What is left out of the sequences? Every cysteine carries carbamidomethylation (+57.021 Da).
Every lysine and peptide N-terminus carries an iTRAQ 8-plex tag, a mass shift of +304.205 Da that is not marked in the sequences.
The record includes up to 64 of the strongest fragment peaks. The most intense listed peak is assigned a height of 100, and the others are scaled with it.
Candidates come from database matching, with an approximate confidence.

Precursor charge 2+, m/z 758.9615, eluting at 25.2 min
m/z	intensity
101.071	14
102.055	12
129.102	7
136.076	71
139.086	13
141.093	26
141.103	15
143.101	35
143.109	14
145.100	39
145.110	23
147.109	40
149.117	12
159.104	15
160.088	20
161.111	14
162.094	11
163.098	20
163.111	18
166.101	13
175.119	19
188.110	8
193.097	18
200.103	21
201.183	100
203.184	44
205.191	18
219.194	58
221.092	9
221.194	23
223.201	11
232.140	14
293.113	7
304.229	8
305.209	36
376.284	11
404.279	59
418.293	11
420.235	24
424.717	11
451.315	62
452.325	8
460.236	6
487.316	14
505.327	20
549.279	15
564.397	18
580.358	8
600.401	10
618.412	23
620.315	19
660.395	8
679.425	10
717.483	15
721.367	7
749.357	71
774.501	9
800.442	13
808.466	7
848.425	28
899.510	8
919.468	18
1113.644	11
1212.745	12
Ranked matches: {"VTLVGYEK": 0.99}
Molecular formula: C56[13C]14H117N15[15N]2O19
Precursor error: -2.5 ppm
Explained intensity: 28%
Bonds covered: 7 of 7
Order not shown by the fragments: none
Fragment ions: 451.32: y1 | 580.36: y2 | 800.44: y4 | 899.51: y5 | 1113.64: y7 | 404.28: b1 | 505.33: b2 | 618.41: b3 | 717.48: b4 | 774.50: b5 | 487.32: b2-H2O | 600.40: b3-H2O | 376.28: a1 | 102.06: imm(E) | 136.08: imm(Y) | 305.21: intact tag
Further peaks fit a co-eluting peptide: DEAEVAQAGYEEDLK (3+), giving 549.28: b2 | 564.40: y2 | 620.32: b3 | 679.43: y3 | 749.36: b4 | 808.47: y4 | 848.43: b5 | 919.47: b6

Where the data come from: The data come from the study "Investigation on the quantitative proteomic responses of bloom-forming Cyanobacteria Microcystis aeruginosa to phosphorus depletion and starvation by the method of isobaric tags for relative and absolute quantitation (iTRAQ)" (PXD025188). The origin of the sample is Microcystis aeruginosa. The study asks how phosphorus limitation changes the proteome of the bloom-forming cyanobacterium Microcystis aeruginosa FACHB-905 and its microcystin production. Cultures were grown for 7 days at 5.4, 0.054 or 0 mg/L phosphorus, and biological replicates were combined in one 8-plex iTRAQ experiment. The runs are the 15 SCX fractions of that single labelled mixture. Recorded for this sample: strain: FACHB-905; material: cells; medium: BG-11 with varied phosphorus; time: 7 days; mixed conditions: phosphorus 5.4 mg/L (2 replicates), 0.054 mg/L (3 replicates), 0 mg/L (3 replicates); fraction: SCX fraction 5. Proteins were cut into peptides with trypsin. How were the spectra acquired? On Q Exactive HF, using HCD.